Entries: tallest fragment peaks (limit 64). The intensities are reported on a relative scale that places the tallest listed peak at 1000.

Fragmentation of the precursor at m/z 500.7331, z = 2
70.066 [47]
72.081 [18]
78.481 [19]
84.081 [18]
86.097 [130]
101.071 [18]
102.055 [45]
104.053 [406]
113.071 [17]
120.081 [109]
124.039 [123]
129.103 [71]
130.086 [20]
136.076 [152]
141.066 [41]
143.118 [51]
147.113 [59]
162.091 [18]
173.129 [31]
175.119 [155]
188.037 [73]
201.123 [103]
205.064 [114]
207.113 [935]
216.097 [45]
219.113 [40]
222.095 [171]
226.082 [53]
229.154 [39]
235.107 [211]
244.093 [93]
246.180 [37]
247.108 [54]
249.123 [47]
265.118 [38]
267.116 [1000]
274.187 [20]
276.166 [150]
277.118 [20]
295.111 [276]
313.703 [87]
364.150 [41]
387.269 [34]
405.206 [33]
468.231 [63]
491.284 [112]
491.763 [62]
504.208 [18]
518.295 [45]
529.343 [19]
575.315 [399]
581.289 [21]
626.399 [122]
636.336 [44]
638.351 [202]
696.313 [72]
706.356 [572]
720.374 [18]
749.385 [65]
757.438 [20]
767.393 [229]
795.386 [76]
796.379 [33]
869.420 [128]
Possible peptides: {"MYMGLETR": 0.99}
Chemical formula: C42H69N11O13S2; Calculated monoisotopic mass: 999.4518 Da; Bond coverage: 7 of 7; Protein: Uncharacterized protein (PSYICH_LOCUS9591, A0A9P0GGQ3); Protein positions: 71-78; Residues the ladder does not order: none
Peak assignments: 86.097: immonium L/I | 102.055: immonium E | 104.053: immonium M | 136.076: immonium Y | 175.119: y1 | 267.116: a2 | 276.166: y2 | 295.111: b2 | 405.206: y3 | 518.295: y4 | 575.315: y5 | 706.356: y6 | 869.420: y7

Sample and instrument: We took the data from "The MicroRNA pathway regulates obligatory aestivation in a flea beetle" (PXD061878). Sample species: Psylliodes chrysocephalus. The sample: material: whole body, adult females (pool of 4). Cleaved with trypsin. Instrument: Q Exactive, HCD.